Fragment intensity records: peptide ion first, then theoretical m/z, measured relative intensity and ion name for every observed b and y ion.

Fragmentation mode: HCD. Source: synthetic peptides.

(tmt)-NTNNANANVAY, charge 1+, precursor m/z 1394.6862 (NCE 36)
344.213 470 b1
445.261 270 b2
559.304 450 b3
673.347 979 b4
744.384 579 b5
858.427 999 b6
929.464 420 b7
1043.507 779 b8
1142.575 100 b9

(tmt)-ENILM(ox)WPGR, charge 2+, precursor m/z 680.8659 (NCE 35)
175.119 726 y1
232.140 76 y2
329.193 772 y3
359.213 666 b1
473.256 651 b2
515.273 363 y4
586.340 863 b3
662.308 61 y5
699.424 999 b4
775.392 91 y6
846.459 454 b5
1002.519 91 y8
1032.539 136 b6
1186.613 45 b8

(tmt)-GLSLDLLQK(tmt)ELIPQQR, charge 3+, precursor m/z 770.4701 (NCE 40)
175.119 410 y1
287.192 230 b1
303.178 80 y2
400.276 190 b2
431.236 30 y3
487.308 280 b3
528.289 979 y4
600.392 150 b4
620.882 70 y8++
641.373 170 y5
684.912 90 y9++
713.955 150 b9++
715.419 999 b5
741.454 70 y10++
754.457 240 y6
778.477 629 b10++
797.996 240 y11++
828.503 360 b6
835.019 400 b11++
855.509 40 y12++
883.500 180 y7
891.561 170 b12++
912.051 20 y13++
941.587 190 b7
955.567 70 y14++
1012.109 20 y15++
1068.146 80 b15++
1069.646 180 b8
1240.757 90 y8
1368.816 60 y9
1481.900 40 y10
1555.946 10 b10
1710.011 20 y12

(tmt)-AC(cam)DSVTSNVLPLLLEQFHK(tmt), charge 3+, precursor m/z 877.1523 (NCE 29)
257.171 83 y2++
301.207 42 b1
330.705 42 y3++
376.276 312 y1
394.734 42 y4++
459.256 83 y5++
513.335 479 y2
515.798 83 y6++
572.340 104 y7++
576.265 146 b3
660.403 354 y3
663.297 83 b4
677.408 520 y9++
733.950 125 y10++
762.365 395 b5
788.462 270 y4
863.413 166 b6
917.504 395 y5
950.445 104 b7
1030.588 395 y6
1064.488 583 b8
1127.591 42 b18++
1143.672 208 y7
1163.556 603 b9
1256.756 83 y8
1276.641 853 b10
1353.809 999 y9
1466.893 104 y10
1486.777 42 b12

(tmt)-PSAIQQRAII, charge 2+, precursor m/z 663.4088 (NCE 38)
132.102 50 y1
245.186 90 y2
414.255 220 b2
472.324 70 y4
485.292 539 b3
505.801 649 b7++
541.319 300 b8++
597.861 390 b9++
598.376 999 b4
600.383 110 y5
726.435 559 b5
728.441 120 y6
841.525 130 y7
854.493 190 b6
912.562 90 y8
999.595 160 y9

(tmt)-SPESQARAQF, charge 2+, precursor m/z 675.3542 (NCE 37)
166.086 30 y1
294.145 20 y2
317.202 529 b1
365.182 10 y3
493.267 210 b7++
517.257 30 y9++
521.283 30 y4
528.785 50 b8++
543.298 230 b3
592.320 50 y5
592.815 170 b9++
630.330 140 b4
720.379 40 y6
758.388 240 b5
807.411 320 y7
829.425 140 b6
936.453 90 y8
1033.506 999 y9

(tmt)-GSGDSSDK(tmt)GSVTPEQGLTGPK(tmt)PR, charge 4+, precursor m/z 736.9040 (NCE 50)
175.119 270 y1
272.172 280 y2
287.192 190 b1
363.745 40 y4++
374.224 140 b2
431.245 150 b3
442.779 40 y6++
499.321 30 y7++
546.272 999 b4
596.814 90 b8++
625.325 130 b9++
633.304 220 b5
668.841 280 b10++
718.375 60 b11++
720.336 100 b6
726.482 110 y4
768.899 80 b12++
783.504 290 y5
835.363 749 b7
881.947 40 b14++
884.552 210 y6
997.636 70 y7
1054.657 200 y8
1182.716 110 y9
1311.758 70 y10
1408.811 130 y11

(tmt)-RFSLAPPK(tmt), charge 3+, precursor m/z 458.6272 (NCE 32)
193.639 40 b1++
237.168 110 y2++
267.173 20 b2++
285.694 679 y3++
310.690 130 b3++
367.232 160 b4++
376.276 280 y1
386.271 20 b1
402.750 460 b5++
451.276 270 b6++
473.328 999 y2
499.803 20 b7++
570.381 460 y3
620.372 30 b3
641.418 80 y4
733.456 140 b4
804.493 390 b5

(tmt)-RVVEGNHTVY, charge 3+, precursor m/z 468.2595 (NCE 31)
182.081 109 y1
281.150 78 y2
357.229 31 b4++
385.740 16 b5++
442.761 999 b6++
511.291 905 b7++
561.815 140 b8++
611.349 31 b9++
770.472 16 b5
884.515 219 b6

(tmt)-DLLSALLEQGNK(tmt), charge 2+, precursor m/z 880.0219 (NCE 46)
345.197 999 b1
376.276 140 y1
458.281 480 b2
490.319 60 y2
547.340 120 y3
571.365 290 b3
658.397 380 b4
675.399 70 y4
729.434 270 b5
804.441 40 y5
842.518 120 b6
917.525 20 y6
955.603 30 b7
1030.609 10 y7
1084.645 20 b8

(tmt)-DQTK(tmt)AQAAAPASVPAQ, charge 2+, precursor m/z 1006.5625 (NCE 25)
147.076 80 y1
218.114 30 y2
315.166 619 y3
345.197 20 b1
414.235 40 y4
636.869 50 b8++
669.357 190 y7
672.388 280 b9++
720.914 20 b10++
740.394 40 y8
756.433 120 b11++
799.949 350 b12++
834.468 10 y15++
849.483 999 b13++
898.009 30 b14++
931.561 20 b4
933.528 140 b15++
1002.598 20 b5
1130.657 20 b6
1201.694 30 b7
1272.731 60 b8
1343.768 200 b9
1511.858 20 b11
1598.890 20 b12
1697.959 120 b13

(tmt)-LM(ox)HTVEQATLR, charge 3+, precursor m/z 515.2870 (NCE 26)
175.119 100 y1
288.203 30 y2
294.677 20 y5++
314.178 310 b3++
343.254 20 b1
364.702 789 b4++
389.251 100 y3
414.236 200 b5++
459.256 70 y8++
460.288 210 y4
478.757 240 b6++
490.290 100 b2
527.786 30 y9++
542.787 130 b7++
578.305 70 b8++
588.346 380 y5
627.349 210 b3
628.829 30 b9++
685.371 20 b10++
717.389 999 y6
728.396 40 b4
816.457 619 y7
827.465 20 b5
917.505 170 y8
956.507 20 b6